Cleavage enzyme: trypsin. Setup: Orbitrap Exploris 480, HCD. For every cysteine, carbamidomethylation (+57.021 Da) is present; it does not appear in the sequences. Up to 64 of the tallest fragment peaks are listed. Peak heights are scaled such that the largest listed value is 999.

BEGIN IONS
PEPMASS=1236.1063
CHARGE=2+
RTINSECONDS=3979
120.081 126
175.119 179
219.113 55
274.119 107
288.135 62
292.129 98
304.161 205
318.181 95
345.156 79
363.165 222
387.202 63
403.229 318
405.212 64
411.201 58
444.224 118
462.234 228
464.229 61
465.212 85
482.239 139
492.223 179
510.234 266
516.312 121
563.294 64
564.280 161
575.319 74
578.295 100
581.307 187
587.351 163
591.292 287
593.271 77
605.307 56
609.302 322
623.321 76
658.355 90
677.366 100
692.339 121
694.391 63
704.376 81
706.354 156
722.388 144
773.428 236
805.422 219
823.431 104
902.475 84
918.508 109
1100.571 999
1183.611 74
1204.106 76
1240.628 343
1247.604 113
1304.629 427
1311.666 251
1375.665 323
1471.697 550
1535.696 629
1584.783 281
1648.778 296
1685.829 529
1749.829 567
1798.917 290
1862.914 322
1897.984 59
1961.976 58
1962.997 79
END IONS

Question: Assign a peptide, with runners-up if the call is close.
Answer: FGSFAVITLCAGM(+15.99)PTEWAIVER
Assignment confidence: highly likely, 85%
Next best: FGSAFVITLCAGM(+15.99)PTEWAIVER (less likely, 10%)

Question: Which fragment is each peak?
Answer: [(120.08, "Imm-F"), (175.12, "y1"), (219.11, "int. FA"), (274.12, "b3-H2O"), (292.13, "b3"), (304.16, "y2"), (318.18, "int. FAV"), (345.16, "int. LCA"), (363.17, "int. GSFA"), (403.23, "y3"), (405.21, "int. SFAV"), (482.24, "a5"), (492.22, "b5-H2O"), (510.23, "b5"), (516.31, "y4"), (581.31, "a6"), (587.35, "y5"), (591.29, "b6-H2O"), (609.30, "b6"), (694.39, "a7"), (704.38, "b7-H2O"), (722.39, "b7"), (773.43, "y6"), (805.42, "b8-H2O"), (823.43, "b8"), (902.48, "y7"), (918.51, "b9-H2O"), (1100.57, "y9"), (1183.61, "y10-CH4SO"), (1204.11, "precursor-CH4SO^2"), (1240.63, "y11-CH4SO"), (1247.60, "y10"), (1304.63, "y11"), (1311.67, "y12-CH4SO"), (1375.67, "y12"), (1471.70, "y13-CH4SO"), (1535.70, "y13"), (1584.78, "y14-CH4SO"), (1648.78, "y14"), (1685.83, "y15-CH4SO"), (1749.83, "y15"), (1798.92, "y16-CH4SO"), (1862.91, "y16"), (1897.98, "y17-CH4SO"), (1961.98, "y17")]

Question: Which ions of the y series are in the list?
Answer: y1, y2, y3, y4, y5, y6, y7, y9, y10, y11, y12, y13, y14, y15, y16 and y17.

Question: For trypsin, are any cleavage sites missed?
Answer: No.

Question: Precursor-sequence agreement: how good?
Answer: Referenced to the computed m/z of 1236.1085, the error is -1.8 ppm.

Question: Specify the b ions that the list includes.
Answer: b3, b5, b6, b7 and b8.